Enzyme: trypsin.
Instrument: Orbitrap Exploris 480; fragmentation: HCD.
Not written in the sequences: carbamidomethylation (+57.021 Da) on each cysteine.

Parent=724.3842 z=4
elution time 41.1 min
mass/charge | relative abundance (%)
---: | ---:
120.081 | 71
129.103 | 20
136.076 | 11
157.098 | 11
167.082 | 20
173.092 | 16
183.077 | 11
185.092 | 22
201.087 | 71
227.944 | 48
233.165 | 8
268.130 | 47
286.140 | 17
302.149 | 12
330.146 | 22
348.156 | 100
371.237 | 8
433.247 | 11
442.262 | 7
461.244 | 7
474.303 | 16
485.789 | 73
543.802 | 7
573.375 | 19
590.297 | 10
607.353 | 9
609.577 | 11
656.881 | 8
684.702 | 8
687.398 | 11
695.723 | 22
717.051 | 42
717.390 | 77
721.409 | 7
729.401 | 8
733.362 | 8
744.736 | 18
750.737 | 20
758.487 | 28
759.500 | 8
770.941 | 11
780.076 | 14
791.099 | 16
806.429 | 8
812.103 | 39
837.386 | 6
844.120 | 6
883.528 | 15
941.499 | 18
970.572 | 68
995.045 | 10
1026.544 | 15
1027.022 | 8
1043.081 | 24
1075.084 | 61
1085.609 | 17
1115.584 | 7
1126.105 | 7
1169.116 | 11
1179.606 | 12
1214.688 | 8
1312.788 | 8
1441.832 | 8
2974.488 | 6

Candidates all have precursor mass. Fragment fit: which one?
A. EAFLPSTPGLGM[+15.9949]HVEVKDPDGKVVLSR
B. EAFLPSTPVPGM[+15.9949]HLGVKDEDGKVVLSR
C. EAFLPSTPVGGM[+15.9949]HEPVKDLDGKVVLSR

Best fit: A

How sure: firm
Peak labels:
m/z 474.303: y4
m/z 573.375: y5
m/z 758.487: y7
m/z 970.572: y9
m/z 485.789: y9++
m/z 1085.609: y10
m/z 607.353: y11++
m/z 656.881: y12++
m/z 721.409: y13++
m/z 770.941: y14++
m/z 941.499: y17++
m/z 1026.544: y19++
m/z 684.702: y19+++
m/z 1075.084: y20++
m/z 717.051: y20+++
m/z 750.737: y21+++
m/z 1169.116: y22++
m/z 812.103: y23+++
m/z 201.087: b2
m/z 348.156: b3
m/z 461.244: b4
m/z 371.237: y7-NH3++
m/z 1043.081: y20-CH4SO++
m/z 183.077: b2-H2O
m/z 330.146: b3-H2O
m/z 173.092: a2
m/z 433.247: a4
m/z 157.098: internal PS-CO
m/z 167.082: internal PS-H2O
m/z 185.092: internal PS
m/z 268.130: internal PST-H2O
m/z 286.140: internal PST
m/z 120.081: imm. F
m/z 717.390: y20+++ M+1